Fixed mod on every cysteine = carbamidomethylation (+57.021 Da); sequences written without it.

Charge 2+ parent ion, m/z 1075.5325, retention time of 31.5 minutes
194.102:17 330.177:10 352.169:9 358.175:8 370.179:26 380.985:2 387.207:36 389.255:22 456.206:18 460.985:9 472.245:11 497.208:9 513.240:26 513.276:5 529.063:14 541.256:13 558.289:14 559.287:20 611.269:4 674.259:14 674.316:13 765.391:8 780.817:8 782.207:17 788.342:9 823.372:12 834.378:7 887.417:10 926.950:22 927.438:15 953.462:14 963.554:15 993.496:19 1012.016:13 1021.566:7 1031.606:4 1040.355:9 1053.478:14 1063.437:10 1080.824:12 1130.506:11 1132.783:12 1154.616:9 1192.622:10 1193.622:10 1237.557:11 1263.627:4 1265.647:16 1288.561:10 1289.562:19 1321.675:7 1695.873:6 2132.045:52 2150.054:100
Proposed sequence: QVASATN[Deamidated]DVAGDGTTTATVLTR - 80%; or another sequence or form - 20%
What each peak is: y3 at 389.255, y9 at 963.554, y12 at 1192.622, b6 at 558.289, b8 at 788.342, b9 at 887.417, b12 at 1130.506, b14 at 1288.561, y11-H2O++ at 559.287, y20-NH3++ at 953.462, b6-NH3 at 541.256, y12 iso1 at 1193.622

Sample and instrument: The enzyme used for digestion was trypsin. Analysis was carried out on Q Exactive.